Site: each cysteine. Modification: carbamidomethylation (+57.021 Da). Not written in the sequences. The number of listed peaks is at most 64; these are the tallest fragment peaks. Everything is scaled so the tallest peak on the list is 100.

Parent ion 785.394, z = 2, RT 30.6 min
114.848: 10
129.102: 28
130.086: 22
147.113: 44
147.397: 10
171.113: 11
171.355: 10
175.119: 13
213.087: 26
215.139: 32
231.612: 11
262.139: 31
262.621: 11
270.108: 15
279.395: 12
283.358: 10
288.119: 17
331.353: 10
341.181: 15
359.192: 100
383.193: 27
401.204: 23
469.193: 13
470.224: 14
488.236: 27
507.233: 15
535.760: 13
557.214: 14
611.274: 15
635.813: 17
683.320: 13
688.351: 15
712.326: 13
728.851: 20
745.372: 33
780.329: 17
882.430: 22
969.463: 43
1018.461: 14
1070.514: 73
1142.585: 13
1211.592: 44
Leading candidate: LGETVTSHGSIEPDK
Match confidence: 0.99
Theoretical neutral mass: 1568.7682 Da
Share of listed intensity explained: 72%
Cleavages seen: 13 of 14
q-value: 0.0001
Species: Sparus aurata
Residues whose order the peaks leave open: T6-S7
Assignments:
129.102 → y1-H2O
130.086 → y1-NH3
147.113 → y1
171.113 → b2
213.087 → int PD
262.139 → y2
270.108 → int GET-H2O
288.119 → int GET
341.181 → y3-H2O
359.192 → y3
383.193 → b4-H2O
401.204 → b4
470.224 → y4-H2O
488.236 → y4
535.760 → y10^2
635.813 → y12^2
688.351 → b7
728.851 → y14^2
745.372 → y7
882.430 → b9
969.463 → b10
1070.514 → y10
1211.592 → b12

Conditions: The sample under study is from Sparus aurata. enzyme=trypsin. MS/MS acquired on Q Exactive.